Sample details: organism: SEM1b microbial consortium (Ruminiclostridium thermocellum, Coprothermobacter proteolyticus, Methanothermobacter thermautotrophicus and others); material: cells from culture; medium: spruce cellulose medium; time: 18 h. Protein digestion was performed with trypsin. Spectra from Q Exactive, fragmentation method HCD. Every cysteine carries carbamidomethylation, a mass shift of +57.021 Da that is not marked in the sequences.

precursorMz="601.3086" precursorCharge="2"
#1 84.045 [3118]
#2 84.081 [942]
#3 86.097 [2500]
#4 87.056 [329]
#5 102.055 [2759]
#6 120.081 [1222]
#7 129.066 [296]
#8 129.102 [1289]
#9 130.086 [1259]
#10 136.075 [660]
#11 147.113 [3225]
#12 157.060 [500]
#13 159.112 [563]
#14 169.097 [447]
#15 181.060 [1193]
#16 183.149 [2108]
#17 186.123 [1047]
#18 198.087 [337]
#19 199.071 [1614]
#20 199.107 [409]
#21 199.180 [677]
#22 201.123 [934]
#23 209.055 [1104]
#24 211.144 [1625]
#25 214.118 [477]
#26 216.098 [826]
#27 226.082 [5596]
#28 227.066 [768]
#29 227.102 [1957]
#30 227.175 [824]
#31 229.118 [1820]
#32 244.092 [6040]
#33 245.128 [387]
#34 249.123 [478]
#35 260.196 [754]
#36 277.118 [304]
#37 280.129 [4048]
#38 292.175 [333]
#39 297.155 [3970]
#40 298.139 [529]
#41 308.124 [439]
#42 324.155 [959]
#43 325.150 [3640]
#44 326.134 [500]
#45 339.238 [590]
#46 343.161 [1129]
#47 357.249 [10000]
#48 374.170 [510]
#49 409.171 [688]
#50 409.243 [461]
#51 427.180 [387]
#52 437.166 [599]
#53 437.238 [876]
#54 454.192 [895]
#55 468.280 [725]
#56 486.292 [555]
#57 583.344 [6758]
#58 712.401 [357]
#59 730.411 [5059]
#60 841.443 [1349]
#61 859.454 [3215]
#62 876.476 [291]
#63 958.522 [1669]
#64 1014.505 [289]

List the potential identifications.
ENVEFPEPIK - 99%

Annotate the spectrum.
84.045 is E-H2O immonium | 84.081 is K-NH3 immonium | 86.097 is L/I immonium | 87.056 is N immonium | 102.055 is a1 | 120.081 is F immonium | 129.102 is y1-H2O | 130.086 is y1-NH3 | 147.113 is y1 | 183.149 is internal PI-CO | 186.123 is internal NV-CO | 199.107 is internal PE-CO | 201.123 is internal VE-CO | 211.144 is internal PI | 214.118 is internal NV | 216.098 is a2 | 226.082 is b2-H2O | 227.066 is b2-NH3 | 227.102 is internal PE | 229.118 is internal VE | 244.092 is b2 | 245.128 is internal FP | 249.123 is internal EF-CO | 260.196 is y2 | 277.118 is internal EF | 292.175 is y5(2+) | 324.155 is internal PEP | 325.150 is b3-H2O | 326.134 is b3-NH3 | 339.238 is y3-H2O | 343.161 is b3 | 357.249 is y3 | 374.170 is internal EFP | 437.238 is internal PEPI | 454.192 is b4-H2O | 468.280 is y4-H2O | 486.292 is y4 | 583.344 is y5 | 712.401 is y6-H2O | 730.411 is y6 | 841.443 is y7-H2O | 859.454 is y7 | 958.522 is y8